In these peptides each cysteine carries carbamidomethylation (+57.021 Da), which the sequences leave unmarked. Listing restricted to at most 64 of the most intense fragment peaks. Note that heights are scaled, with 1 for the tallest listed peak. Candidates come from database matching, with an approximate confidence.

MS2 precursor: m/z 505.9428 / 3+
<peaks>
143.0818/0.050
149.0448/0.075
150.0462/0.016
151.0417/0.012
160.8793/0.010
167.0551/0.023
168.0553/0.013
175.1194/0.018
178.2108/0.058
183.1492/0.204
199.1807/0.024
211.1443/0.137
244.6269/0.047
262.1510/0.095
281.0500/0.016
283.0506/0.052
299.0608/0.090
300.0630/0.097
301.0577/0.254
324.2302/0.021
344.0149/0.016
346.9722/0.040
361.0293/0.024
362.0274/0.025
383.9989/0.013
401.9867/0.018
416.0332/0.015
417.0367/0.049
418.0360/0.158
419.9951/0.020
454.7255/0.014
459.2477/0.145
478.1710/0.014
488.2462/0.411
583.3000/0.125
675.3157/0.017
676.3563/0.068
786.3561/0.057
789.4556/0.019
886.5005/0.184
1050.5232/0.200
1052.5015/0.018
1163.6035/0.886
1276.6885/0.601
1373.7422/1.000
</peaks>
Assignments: 143.0818 -> b2, 175.1194 -> y1, 183.1492 -> int PL-CO, 211.1443 -> int PL, 244.6269 -> y4++, 262.1510 -> y2, 324.2302 -> int PLL, 454.7255 -> y8++, 488.2462 -> y4, 1050.5232 -> y10, 1163.6035 -> y11, 1276.6885 -> y12, 1373.7422 -> y13
Matches:
1. AAPLLAALVADPESR plus a sodium ion in place of a proton (+21.982 Da), site not determined, probability 0.90
Observed mass: 1514.807 Da

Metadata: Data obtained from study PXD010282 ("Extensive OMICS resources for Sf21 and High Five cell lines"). Species in the dataset: Spodoptera frugiperda and Trichoplusia ni. Sample details: strain: High Five; material: cells; extract: tryptic peptides, high pH reversed-phase prefractionated; method: MaxQuant Andromeda peak list, HCD FTMS. Proteins were digested with trypsin. Charge deconvolution was applied to those fragments whose charge was readable.